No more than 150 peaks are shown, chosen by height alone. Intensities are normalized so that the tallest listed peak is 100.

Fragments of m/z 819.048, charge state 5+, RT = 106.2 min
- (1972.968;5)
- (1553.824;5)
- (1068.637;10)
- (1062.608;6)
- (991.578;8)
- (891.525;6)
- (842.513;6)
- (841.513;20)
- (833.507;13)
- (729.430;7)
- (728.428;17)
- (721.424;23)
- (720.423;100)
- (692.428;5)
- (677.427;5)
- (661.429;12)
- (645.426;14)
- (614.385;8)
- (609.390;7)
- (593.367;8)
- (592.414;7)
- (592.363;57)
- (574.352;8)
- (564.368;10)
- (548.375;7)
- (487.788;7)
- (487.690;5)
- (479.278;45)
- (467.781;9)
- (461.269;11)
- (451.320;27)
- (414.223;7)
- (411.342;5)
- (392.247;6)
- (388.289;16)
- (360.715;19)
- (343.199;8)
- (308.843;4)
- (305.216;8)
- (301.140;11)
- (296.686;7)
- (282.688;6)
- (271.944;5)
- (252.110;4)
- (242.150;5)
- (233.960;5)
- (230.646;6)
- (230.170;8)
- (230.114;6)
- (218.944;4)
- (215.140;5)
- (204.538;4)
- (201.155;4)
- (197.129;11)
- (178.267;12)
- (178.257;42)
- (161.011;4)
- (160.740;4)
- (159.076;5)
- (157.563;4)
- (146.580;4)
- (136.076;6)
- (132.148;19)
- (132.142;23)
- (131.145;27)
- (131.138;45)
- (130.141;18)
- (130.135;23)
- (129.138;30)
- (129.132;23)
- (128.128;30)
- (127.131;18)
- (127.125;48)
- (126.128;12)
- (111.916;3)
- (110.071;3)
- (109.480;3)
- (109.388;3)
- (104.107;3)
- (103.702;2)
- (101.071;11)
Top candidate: [TMTpro]-SSIQITGALEDQMNQLK[TMTpro]QYEHNIINYK[TMTpro] (90%)
Modified residues: a TMTpro tag on the N-terminus, a TMTpro tag on K17 and a TMTpro tag on K27
Elemental formula: C162[13C]21H295N41[15N]6O55S
Share of listed intensity explained: 73%
Cleavages seen: 12 of 26
Protein's organism: Mus musculus
Residues whose order the peaks leave open: T6-G7, L9-H21, N22-I23
Matched peaks:
  451.320 y1+
  614.385 y2+
  728.428 y3+
  841.513 y4+
  1068.637 y6+
  392.247 b1+
  479.278 b2+
  592.363 b3+
  720.423 b4+
  833.507 b5+
  991.578 b7+
  1062.608 b8+
  461.269 b2-H2O+
  574.352 b3-H2O+
  564.368 a3+
  692.428 a4+
  159.076 internal TG
  197.129 internal IT-H2O
  215.140 internal IT
  230.114 internal TGA
  242.150 internal IQ
  252.110 internal HN
  343.199 internal QIT
  101.071 imm Q
  110.071 imm H
  136.076 imm Y
  305.216 whole tag
  126.128 reporter ion
  127.125 reporter ion
  127.131 reporter ion
  128.128 reporter ion
  129.132 reporter ion
  129.138 reporter ion
  130.135 reporter ion
  130.141 reporter ion
  131.138 reporter ion
  131.145 reporter ion
  132.142 reporter ion
  132.148 reporter ion
  593.367 b3+ 13C
  721.424 b4+ 13C
  729.430 y3+ 13C
  842.513 y4+ 13C

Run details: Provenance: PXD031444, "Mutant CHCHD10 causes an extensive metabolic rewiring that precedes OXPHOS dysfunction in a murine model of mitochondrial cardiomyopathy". The sample was prepared from Mus musculus. The sample: material: heart. Proteolysis was carried out with trypsin. Tandem mass spectra were obtained on Orbitrap Fusion Lumos by means of HCD fragmentation.